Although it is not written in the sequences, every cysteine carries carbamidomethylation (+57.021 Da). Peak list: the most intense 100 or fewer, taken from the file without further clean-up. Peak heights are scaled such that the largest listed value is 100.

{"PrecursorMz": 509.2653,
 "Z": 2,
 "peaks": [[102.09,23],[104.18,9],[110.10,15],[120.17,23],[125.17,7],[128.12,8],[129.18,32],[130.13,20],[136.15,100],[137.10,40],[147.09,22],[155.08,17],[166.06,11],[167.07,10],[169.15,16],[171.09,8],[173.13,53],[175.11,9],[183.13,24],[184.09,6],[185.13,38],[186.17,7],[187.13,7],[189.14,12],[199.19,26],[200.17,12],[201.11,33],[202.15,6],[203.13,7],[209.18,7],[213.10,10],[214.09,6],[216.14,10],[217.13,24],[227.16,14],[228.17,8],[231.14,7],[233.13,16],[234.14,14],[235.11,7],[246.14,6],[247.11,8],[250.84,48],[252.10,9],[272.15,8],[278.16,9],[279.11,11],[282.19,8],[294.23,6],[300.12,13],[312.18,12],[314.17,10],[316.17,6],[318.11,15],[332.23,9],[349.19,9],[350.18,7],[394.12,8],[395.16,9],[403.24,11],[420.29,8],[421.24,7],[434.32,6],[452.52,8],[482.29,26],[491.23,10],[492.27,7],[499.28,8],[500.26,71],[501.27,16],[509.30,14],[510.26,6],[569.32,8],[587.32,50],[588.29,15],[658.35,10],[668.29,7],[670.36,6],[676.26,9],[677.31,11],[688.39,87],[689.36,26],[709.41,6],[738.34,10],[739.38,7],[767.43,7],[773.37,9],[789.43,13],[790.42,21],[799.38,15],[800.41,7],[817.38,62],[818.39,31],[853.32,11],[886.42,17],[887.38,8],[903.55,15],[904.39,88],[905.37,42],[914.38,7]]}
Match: LSETSPAFR(+10.01)
Estimated probability: 0.99
Calculated monoisotopic mass: 1016.5166 Da
Matched intensity: 42%
Bonds covered: 8 of 8
Source protein: tRNA (guanine(26)-N(2))-dimethyltransferase (TRMT1, Q9NXH9)
Position in protein: 513-521
Organism: Homo sapiens
Order not fixed by the main ion series: none
Peak annotations: 120.17 [immonium F], 173.13 [a2], 183.13 [b2-18], 185.13 [y1], 201.11 [b2], 250.84 [y4^2+], 294.23 [y5^2+], 312.18 [b3-18], 314.17 [y2-18], 332.23 [y2], 403.24 [y3], 569.32 [y5-18], 587.32 [y5], 588.29 [y5 isotope], 668.29 [b7-18], 670.36 [y6-18], 688.39 [y6], 689.36 [y6 isotope], 799.38 [y7-18], 817.38 [y7], 818.39 [y7 isotope], 886.42 [y8-18], 904.39 [y8], 905.37 [y8 isotope]

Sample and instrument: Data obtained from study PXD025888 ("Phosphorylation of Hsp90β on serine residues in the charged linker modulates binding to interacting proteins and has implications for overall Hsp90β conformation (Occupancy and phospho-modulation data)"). The sample originates from Homo sapiens. Spectrometer: Orbitrap Fusion. Fragment tolerance: 0.5 m/z.